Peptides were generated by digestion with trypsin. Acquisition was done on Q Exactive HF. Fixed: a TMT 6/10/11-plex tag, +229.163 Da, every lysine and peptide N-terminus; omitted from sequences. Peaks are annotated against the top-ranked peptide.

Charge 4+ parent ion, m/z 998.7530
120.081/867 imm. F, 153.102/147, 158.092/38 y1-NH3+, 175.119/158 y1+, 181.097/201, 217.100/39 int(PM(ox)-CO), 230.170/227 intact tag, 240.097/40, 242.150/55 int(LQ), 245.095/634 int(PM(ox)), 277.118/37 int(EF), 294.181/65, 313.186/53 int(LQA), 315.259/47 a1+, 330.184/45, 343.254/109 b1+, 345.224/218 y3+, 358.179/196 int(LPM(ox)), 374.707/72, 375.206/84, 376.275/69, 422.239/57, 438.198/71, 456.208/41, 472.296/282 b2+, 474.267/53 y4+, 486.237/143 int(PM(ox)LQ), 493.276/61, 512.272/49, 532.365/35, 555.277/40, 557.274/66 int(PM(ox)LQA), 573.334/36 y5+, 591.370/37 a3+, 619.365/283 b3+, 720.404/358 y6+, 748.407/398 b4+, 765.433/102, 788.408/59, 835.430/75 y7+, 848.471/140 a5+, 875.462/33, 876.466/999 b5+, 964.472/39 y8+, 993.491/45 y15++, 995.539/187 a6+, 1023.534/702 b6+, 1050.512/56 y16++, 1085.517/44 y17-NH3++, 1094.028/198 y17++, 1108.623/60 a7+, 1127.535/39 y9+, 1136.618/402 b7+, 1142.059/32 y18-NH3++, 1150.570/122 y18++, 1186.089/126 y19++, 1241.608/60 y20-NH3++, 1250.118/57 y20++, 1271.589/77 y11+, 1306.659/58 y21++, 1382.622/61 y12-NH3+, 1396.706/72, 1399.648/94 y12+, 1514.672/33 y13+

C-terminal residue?
Residue: arginine (R).

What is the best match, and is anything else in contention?
IEFEQFLPM(ox)LQAISNNKDQGSYEDFVEGLR
Probability correct: 98%
Could also be: none close